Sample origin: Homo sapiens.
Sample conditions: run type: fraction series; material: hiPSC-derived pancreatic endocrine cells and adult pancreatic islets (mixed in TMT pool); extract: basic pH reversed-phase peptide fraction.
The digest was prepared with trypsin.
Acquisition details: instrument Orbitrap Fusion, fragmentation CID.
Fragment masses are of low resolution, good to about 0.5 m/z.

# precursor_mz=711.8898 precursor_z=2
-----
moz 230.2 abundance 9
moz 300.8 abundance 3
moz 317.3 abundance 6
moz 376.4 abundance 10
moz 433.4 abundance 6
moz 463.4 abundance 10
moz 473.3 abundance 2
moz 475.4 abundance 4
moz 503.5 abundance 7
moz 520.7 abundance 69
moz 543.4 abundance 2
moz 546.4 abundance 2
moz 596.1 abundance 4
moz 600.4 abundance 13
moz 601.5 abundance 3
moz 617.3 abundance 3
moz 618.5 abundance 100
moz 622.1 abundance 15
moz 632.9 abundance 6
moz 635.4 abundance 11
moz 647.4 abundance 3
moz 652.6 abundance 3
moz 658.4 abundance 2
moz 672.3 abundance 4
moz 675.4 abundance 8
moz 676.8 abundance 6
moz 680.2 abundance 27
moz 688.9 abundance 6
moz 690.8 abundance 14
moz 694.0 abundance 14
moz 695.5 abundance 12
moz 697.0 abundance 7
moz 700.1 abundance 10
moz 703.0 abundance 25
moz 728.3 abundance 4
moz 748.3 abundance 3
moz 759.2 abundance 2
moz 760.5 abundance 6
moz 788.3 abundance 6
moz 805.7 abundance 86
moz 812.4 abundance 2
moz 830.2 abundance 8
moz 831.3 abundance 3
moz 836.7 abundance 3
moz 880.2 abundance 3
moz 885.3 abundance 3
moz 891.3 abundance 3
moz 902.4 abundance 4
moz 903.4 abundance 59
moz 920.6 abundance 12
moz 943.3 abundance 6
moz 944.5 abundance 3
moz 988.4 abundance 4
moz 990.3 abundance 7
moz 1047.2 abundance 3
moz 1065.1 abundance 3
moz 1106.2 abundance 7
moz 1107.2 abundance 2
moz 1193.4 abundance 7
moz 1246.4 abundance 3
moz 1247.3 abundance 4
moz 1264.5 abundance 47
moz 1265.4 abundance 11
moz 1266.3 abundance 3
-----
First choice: [TMT6plex]-SWDGLDSGK[TMT6plex], probability 90%
Mods: a TMT 6/10/11-plex tag on the N-terminus and a TMT 6/10/11-plex tag on K9
Mass error: +6.6 ppm
Share of listed intensity explained: 57%
Cleavages seen: 8 of 8
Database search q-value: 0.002
Taxon: Homo sapiens
Specificity: one end was not made by the enzyme
Annotated peaks: 317.3: b1, 376.4: y1, 433.4: y2, 475.4: a2, 520.7: y3, 600.4: b3-H2O, 601.5: b3-H2O M+1, 618.5: b3, 635.4: y4, 647.4: a4, 675.4: b4, 703.0: precursor-H2O++, 760.5: a5, 805.7: y6, 903.4: b6, 920.6: y7, 990.3: b7